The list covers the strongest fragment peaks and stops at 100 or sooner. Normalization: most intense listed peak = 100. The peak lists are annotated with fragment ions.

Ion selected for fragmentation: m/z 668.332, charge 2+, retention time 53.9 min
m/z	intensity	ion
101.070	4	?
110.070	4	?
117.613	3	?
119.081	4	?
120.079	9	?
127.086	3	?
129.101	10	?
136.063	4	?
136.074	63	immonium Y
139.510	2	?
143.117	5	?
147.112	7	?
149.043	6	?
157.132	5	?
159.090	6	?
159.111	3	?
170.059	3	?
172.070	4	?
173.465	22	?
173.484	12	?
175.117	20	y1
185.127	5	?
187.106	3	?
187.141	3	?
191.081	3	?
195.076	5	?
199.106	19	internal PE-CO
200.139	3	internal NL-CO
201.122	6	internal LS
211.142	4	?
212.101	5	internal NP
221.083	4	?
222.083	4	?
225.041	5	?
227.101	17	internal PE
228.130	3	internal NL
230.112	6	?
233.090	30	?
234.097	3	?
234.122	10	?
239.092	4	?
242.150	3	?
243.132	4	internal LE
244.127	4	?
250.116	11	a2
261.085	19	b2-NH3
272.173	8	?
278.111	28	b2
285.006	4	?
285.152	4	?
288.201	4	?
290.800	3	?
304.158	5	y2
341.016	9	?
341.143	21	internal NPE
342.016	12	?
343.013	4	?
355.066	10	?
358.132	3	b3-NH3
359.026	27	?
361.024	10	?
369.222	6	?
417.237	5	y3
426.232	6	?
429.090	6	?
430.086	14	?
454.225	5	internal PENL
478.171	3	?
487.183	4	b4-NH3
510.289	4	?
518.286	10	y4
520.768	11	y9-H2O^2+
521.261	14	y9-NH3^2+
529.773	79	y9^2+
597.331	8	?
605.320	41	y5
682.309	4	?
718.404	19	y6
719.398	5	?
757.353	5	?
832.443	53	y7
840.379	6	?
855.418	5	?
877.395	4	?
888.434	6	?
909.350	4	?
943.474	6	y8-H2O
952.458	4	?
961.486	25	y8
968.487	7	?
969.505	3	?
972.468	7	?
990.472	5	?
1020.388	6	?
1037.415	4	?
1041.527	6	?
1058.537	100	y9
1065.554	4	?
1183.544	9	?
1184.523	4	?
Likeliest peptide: YNPENLSTLER (confidence 0.99)
Elemental formula: C57H90N16O21 | Explained intensity: 57% | Cleavages seen: 9 of 10 | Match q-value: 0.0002 | Source protein: Eukaryotic translation initiation factor 3 subunit K (EIF3K, A0A498L961) | Location: 22-32 | Precursor neutral mass: 1334.649 Da

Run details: The sample was sourced from Labeo rohita. Experimental condition: material: intestine tissue; treatment: vehicle (PBS injection); time: 48 hours post infection. Enzyme: trypsin. For these measurements the instrument was Orbitrap Fusion and fragmentation was done by HCD.